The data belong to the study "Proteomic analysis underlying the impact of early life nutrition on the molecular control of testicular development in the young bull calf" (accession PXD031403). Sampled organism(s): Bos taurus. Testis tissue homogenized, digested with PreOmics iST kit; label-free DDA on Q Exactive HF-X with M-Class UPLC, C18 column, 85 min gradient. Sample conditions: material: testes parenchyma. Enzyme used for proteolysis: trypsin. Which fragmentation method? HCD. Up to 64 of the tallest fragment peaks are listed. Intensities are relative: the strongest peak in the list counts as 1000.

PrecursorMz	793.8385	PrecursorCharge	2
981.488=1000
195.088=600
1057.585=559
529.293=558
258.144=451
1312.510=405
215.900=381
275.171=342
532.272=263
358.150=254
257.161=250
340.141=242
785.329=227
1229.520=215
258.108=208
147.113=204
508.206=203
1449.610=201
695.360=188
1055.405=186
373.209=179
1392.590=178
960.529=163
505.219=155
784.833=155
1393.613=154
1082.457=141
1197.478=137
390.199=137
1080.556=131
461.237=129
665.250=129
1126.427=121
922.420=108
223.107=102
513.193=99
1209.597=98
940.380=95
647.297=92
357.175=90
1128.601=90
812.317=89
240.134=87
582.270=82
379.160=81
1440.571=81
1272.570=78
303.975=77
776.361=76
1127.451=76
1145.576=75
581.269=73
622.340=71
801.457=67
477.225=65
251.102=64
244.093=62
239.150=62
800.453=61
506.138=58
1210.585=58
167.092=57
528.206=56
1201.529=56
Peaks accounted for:
| m/z | ion |
|---|---|
| 147.113 | y1 |
| 167.092 | a2 |
| 195.088 | b2 |
| 244.093 | int. QD |
| 257.161 | y2-H2O |
| 258.108 | int. DAA |
| 258.144 | y2-NH3 |
| 275.171 | y2 |
| 340.141 | b3-H2O |
| 358.150 | b3 |
| 390.199 | y3 |
| 461.237 | y4 |
| 477.225 | a4 |
| 505.219 | b4 |
| 528.206 | b8++ |
| 532.272 | y5 |
| 647.297 | y6 |
| 665.250 | b5 |
| 784.833 | precursor-H2O++ |
| 785.329 | precursor-NH3++ |
| 812.317 | b6 |
| 922.420 | y8 |
| 940.380 | b7 |
| 1055.405 | b8 |
| 1082.457 | y9 |
| 1197.478 | b10 |
| 1229.520 | y10 |
| 1312.510 | b11 |
| 1392.590 | y11 |
| 1440.571 | b12 |
| 1449.610 | y12 |
Candidate peptides:
- HGYFC(cam)FQDAADQK, 0.99
PTMs: carbamidomethylation on C5 | Precursor error: +0.3 ppm | Matched intensity: 53% | Bonds covered: 12 of 12 | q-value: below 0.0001